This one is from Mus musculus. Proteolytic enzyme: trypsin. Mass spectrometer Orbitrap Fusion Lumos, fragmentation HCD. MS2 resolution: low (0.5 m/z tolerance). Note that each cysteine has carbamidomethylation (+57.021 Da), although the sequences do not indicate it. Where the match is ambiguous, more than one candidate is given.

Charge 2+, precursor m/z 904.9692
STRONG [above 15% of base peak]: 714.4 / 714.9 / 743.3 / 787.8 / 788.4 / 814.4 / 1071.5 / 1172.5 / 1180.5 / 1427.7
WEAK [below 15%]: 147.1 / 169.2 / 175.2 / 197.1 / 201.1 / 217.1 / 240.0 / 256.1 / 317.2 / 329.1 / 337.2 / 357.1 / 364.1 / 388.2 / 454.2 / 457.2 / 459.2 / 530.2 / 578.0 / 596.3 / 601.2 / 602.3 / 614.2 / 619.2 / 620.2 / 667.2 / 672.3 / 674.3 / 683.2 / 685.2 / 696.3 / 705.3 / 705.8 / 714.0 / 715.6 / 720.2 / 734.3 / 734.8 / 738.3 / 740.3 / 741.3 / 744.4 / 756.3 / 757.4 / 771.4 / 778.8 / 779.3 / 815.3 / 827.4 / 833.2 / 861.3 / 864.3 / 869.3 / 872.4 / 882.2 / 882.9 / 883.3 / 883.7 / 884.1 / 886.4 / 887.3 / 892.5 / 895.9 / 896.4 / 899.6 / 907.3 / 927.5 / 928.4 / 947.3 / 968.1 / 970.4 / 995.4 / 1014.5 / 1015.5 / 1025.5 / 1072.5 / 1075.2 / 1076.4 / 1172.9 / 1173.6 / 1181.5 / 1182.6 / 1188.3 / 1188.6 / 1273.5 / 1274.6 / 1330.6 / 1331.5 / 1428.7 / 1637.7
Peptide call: FSFPGTTGSLAAAAAAAAAR, 99%
Theoretical neutral mass: 1807.9217 Da
Precursor mass error: +1.2 ppm
Share of listed intensity explained: 60%
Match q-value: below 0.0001
Species: Mus musculus
Neutral mass: 1807.924 Da
Peak identities: b2-H2O 217.1; y3 317.2; b3-H2O 364.1; y4 388.2; y5 459.2; y6 530.2; y7 601.2; y7 isotope 602.3; b6-H2O 619.2; y8 672.3; y17-H2O^2 705.3; y17^2 714.4; b7-H2O 720.2; b7 738.3; y9 743.3; y9 isotope 744.4; y18^2 787.8; y10 814.4; y10 isotope 815.3; b9-H2O 864.3; b9 882.2; prec-H2O^2 895.9; y11 927.5; y11 isotope 928.4; b10 995.4; y12 1014.5; y12 isotope 1015.5; y13 1071.5; y13 isotope 1072.5; y14 1172.5; a13 1180.5; y15 1273.5; y16 1330.6; y16 isotope 1331.5; y17 1427.7; y17 isotope 1428.7